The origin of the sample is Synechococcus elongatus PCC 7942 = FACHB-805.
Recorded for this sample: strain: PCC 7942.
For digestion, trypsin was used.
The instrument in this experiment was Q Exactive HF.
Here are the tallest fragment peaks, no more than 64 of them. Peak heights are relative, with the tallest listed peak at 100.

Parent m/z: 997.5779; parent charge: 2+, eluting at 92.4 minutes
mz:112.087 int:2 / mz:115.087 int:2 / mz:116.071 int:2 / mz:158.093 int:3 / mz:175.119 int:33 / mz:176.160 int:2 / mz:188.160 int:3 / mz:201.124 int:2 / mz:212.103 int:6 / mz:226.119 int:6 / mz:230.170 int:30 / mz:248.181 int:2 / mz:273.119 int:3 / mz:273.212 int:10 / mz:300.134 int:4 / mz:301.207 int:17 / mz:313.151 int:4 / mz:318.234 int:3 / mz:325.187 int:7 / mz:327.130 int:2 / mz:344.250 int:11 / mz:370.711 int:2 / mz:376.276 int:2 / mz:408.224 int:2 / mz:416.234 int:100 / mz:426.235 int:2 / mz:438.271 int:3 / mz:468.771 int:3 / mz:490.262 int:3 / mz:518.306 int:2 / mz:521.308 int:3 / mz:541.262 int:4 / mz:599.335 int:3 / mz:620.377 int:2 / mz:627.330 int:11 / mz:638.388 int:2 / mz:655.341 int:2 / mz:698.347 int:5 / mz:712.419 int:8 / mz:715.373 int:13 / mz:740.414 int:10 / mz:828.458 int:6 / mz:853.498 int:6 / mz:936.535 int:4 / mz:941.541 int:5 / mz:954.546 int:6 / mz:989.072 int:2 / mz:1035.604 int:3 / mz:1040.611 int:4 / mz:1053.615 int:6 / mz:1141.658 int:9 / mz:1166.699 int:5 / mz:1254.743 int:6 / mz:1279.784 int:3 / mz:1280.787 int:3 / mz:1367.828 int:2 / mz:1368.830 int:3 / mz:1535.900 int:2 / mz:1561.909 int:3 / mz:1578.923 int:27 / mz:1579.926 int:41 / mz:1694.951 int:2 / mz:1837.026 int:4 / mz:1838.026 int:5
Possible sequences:
- (+229.16)-ADPNLLTVILPQSLDR [99%]
Mods: a TMT 6/10/11-plex tag on the N-terminus | Formula: C86[13C]4H153N22[15N]O27 | Theoretical neutral mass: 1993.1411 Da | Intensity explained: 88% | Backbone bonds with an ion: 11 of 15 | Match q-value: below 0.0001 | Protein match: DNA recombination-mediator protein A (Synpcc7942_0864, Q31PX5) | Position in protein: 82-97 | Organism: Synechococcus elongatus | Measured neutral mass: 1993.141 Da
Interpreted peaks: 175.119 y1 | 490.262 y4 | 715.373 y6 | 828.458 y7 | 941.541 y8 | 1040.611 y9 | 1141.658 y10 | 1254.743 y11 | 1367.828 y12 | 1578.923 y14 | 301.207 b1 | 416.234 b2 | 627.330 b4 | 740.414 b5 | 853.498 b6 | 954.546 b7 | 1053.615 b8 | 1166.699 b9 | 1279.784 b10 | 158.093 y1-NH3 | 273.119 y2-NH3 | 698.347 y6-NH3 | 1561.909 y14-NH3 | 936.535 b7-H2O | 1035.604 b8-H2O | 273.212 a1 | 599.335 a4 | 712.419 a5 | 989.072 precursor-NH3^2+ | 201.124 TV internal | 212.103 PN internal | 226.119 PQ internal | 313.151 PQS internal | 325.187 PNL internal | 327.130 DPN internal | 426.235 LPQS internal | 438.271 PNLL internal | 541.262 PQSLD internal | 638.388 PNLLTV internal | 112.087 imm. R-NH3 | 230.170 intact tag | 1280.787 b10 M+1 | 1368.830 y12 M+1 | 1579.926 y14 M+1